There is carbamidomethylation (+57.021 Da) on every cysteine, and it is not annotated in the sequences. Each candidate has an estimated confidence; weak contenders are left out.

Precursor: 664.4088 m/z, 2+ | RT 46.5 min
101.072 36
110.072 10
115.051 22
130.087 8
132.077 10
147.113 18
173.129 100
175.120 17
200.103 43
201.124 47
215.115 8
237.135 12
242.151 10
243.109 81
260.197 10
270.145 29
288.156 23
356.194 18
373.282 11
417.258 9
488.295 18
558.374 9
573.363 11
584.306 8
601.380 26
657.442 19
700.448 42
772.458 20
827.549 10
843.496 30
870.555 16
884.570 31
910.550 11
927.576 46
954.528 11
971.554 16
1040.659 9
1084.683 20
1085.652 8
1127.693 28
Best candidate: TVSLGGIVLAAK(carb)R
Confidence in the match: fairly high
Mods: carbamylation on K12
Theoretical neutral mass: 1326.7983 Da
Matched intensity: 49%
Backbone bonds with an ion: 9 of 12
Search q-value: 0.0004
Protein: Putative Outer membrane lipoprotein Slp (Modular protein) (NITINOP_2632, A0A0S4KYZ2)
Protein positions: 64-76
Species: Candidatus Nitrospira
Measured neutral mass: 1326.803 Da
Order not fixed by the main ion series: T1-V2, G6-I7, A11-K12
Fragment matches:
101.072 36 unassigned
110.072 10 unassigned
115.051 22 internal GG
130.087 8 unassigned
132.077 10 unassigned
147.113 18 unassigned
173.129 100 a2
175.120 17 y1
200.103 43 unassigned
201.124 47 b2
215.115 8 unassigned
237.135 12 unassigned
242.151 10 unassigned
243.109 81 unassigned
260.197 10 unassigned
270.145 29 b3-H2O
288.156 23 b3
356.194 18 unassigned
373.282 11 unassigned
417.258 9 y3
488.295 18 y4
558.374 9 unassigned
573.363 11 unassigned
584.306 8 unassigned
601.380 26 y5
657.442 19 unassigned
700.448 42 y6
772.458 20 unassigned
827.549 10 unassigned
843.496 30 unassigned
870.555 16 y8
884.570 31 unassigned
910.550 11 y9-NH3
927.576 46 y9
954.528 11 unassigned
971.554 16 unassigned
1040.659 9 y10
1084.683 20 unassigned
1085.652 8 unassigned
1127.693 28 y11

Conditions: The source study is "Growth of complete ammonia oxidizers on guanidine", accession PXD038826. The sample material stems from Candidatus Nitrospira inopinata. Peptides were produced with trypsin as the protease. Mass spectrometer Q Exactive HF, fragmentation HCD.